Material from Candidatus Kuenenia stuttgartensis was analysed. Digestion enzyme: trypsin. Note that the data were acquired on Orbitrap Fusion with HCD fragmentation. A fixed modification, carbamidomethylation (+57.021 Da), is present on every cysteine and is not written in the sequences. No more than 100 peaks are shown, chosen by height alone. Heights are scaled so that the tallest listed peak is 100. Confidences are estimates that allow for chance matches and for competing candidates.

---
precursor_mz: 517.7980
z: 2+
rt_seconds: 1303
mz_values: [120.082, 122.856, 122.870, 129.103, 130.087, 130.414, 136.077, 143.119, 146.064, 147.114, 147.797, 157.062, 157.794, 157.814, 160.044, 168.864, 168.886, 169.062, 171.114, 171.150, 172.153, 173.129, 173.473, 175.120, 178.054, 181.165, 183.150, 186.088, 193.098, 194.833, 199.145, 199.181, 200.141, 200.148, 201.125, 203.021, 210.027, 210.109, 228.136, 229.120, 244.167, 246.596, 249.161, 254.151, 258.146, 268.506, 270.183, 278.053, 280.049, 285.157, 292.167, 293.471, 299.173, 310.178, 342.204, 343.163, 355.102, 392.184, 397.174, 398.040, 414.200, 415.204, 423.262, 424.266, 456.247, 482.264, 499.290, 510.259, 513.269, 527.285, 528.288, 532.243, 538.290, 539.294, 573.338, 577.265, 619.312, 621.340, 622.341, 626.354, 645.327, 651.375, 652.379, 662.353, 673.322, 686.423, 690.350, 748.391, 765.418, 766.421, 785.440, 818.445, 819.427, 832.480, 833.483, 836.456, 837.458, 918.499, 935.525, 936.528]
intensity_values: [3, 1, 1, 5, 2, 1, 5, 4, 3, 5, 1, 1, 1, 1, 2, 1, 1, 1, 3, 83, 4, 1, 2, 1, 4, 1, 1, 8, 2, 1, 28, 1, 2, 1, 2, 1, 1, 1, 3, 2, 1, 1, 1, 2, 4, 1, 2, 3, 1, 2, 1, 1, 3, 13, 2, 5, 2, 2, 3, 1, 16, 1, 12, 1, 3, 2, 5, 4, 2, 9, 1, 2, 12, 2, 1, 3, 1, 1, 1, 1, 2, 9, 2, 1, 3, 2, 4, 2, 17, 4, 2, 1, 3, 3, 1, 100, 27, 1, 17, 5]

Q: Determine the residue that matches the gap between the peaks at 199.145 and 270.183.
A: Observed difference: 71.038. Matching residue: alanine (A). Residue mass: 71.037.

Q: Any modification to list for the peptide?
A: Modifications to report: none.

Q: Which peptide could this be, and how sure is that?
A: VVANIDLYK
Probability: 99%
Close rivals: none found

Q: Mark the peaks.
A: 836.456 -> y7, 171.150 -> a2, 199.145 -> b2, 837.458 -> y7 13C, 935.525 -> y8, 765.418 -> y6, 414.200 -> internal-ANID, 310.178 -> y2, 538.290 -> y4, 423.262 -> y3, 651.375 -> y5, 186.088 -> internal-AN, 147.114 -> y1, 136.077 -> imm(Y), 936.528 -> y8 13C, 129.103 -> y1-H2O, 343.163 -> internal-NID, 172.153 -> a2 13C, 766.421 -> y6 13C, 143.119 -> internal-VA-CO, 456.247 -> internal-NIDL, 228.136 -> internal-NI, 299.173 -> internal-ANI, 819.427 -> y7-NH3, 171.114 -> internal-VA, 270.183 -> b3, 539.294 -> y4 13C, 229.120 -> internal-ID, 201.125 -> internal-ID-CO, 342.204 -> internal-IDL, 130.087 -> y1-NH3, 748.391 -> y6-NH3, 392.184 -> internal-DLY, 652.379 -> y5 13C, 285.157 -> internal-VAN, 200.141 -> internal-NI-CO, 415.204 -> internal-ANID 13C, 424.266 -> y3 13C, 292.167 -> y2-H2O, 200.148 -> b2 13C, 818.445 -> y7-H2O, 918.499 -> y8-NH3